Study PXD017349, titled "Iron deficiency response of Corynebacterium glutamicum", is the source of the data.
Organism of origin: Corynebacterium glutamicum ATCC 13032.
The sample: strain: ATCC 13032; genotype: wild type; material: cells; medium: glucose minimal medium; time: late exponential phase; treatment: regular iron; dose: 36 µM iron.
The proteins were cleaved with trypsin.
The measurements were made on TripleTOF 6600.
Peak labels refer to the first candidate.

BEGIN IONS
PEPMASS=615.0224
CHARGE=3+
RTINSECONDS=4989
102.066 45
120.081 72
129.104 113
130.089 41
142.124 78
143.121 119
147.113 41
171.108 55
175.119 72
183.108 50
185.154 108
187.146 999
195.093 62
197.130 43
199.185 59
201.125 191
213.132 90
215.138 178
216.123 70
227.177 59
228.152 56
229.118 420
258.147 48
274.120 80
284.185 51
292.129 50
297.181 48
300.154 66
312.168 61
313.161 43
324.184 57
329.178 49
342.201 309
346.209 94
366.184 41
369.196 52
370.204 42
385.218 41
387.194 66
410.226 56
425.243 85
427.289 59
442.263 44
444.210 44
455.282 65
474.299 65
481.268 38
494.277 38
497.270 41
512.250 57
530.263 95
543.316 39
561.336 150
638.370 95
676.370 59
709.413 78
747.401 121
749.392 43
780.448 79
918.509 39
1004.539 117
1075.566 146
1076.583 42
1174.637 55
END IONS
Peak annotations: y1 +K (147.113), y4 +GAA (346.209), y5 +K (474.299), y6 +S (561.336), y7 +D (676.370), y8 +A (747.401), y11 +SGL (1004.539), y12 +A (1075.566), y13 +V (1174.637), b2 +TI (215.138), y1-NH3 (130.089), y2-NH3 (201.125), y4-NH3 (329.178), y6-H2O (543.316), b2-H2O (197.130), b4-H2O (425.243), a2 (187.146), II internal (227.177), ID internal (229.118), VAS internal (258.147), LAD internal (300.154), IID internal (342.201)
Plausible peptides:
#1 TIIDLLVASGLADSKGAAK, almost certain
Theoretical neutral mass: 1842.0462 Da | From protein: Tyrosine--tRNA ligase (tyrS, Q8NQM8) | Stretches of unproven order: T1-I2, I3-L6, S9-L11, G16-A18